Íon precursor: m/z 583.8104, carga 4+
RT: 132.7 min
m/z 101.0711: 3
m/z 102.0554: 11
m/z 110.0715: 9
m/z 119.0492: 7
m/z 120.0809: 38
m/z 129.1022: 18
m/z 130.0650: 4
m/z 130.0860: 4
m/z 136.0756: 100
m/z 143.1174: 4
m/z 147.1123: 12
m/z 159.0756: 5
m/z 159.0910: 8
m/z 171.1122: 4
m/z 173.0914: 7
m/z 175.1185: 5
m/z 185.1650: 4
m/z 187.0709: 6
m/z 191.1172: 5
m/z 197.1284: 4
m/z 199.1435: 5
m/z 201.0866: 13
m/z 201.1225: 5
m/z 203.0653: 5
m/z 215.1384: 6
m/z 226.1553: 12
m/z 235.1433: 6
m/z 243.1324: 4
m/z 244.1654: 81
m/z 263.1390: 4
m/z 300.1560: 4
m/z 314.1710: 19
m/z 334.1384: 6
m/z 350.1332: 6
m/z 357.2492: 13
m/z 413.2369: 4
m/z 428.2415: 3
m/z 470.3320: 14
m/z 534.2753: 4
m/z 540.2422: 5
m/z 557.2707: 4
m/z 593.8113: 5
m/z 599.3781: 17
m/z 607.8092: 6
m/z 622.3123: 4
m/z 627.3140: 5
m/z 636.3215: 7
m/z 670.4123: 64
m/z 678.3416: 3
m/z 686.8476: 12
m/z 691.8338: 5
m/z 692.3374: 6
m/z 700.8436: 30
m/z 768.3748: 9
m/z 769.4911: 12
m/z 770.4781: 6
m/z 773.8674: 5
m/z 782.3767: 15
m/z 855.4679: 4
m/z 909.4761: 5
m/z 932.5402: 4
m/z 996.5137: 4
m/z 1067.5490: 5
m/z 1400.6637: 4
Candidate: SDVTHKQLSAFGEYVAEILPK 99%
Chemical formula: C106H166N26O33
Calculated mass: 2331.2111 Da
Error: +0.6 ppm
Bonds covered: 15 of 20
Organism: Mus musculus
Observed mass: 2331.212 Da
Peak annotations: 136.0756 imm. Y, 244.1654 y2, 670.4123 y6, 120.0809 imm. F, 700.8436 b13(2+), 314.1710 int(AEI), 129.1022 y1-H2O, 599.3781 y5, 782.3767 b14(2+), 470.3320 y4, 201.0866 int(AE), 357.2492 y3, 147.1123 y1, 226.1553 y2-H2O, 769.4911 y7, 102.0554 imm. E, 110.0715 imm. H, 173.0914 int(AE-CO), 636.3215 b12(2+), 334.1384 int(FGE), 692.3374 b13-NH3(2+), 187.0709 int(GE), 215.1384 int(EI-CO), 235.1433 int(YV-CO), 607.8092 b11(2+), 350.1332 int(GEY), 691.8338 b13-H2O(2+), 1067.5490 b10, 627.3140 b12-H2O(2+), 909.4761 b8, 159.0756 int(SA), 540.2422 b5, 773.8674 b14-NH3(2+), 201.1225 int(VT), 203.0653 b2, 534.2753 b10(2+), 243.1324 int(EI), 413.2369 int(VAEI), 1400.6637 b13, 143.1174 int(VA-CO), 300.1560 int(VAE), 171.1122 int(VA), 130.0860 y1-NH3, 996.5137 b9, 932.5402 y8, 263.1390 int(YV), 101.0711 imm. Q

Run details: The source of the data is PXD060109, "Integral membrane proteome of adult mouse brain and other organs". The sample was prepared from Mus musculus. The sample: genotype: wild type; material: heart; extract: integral membrane fraction (carbonate-extracted); time: adult. The digestion used trypsin.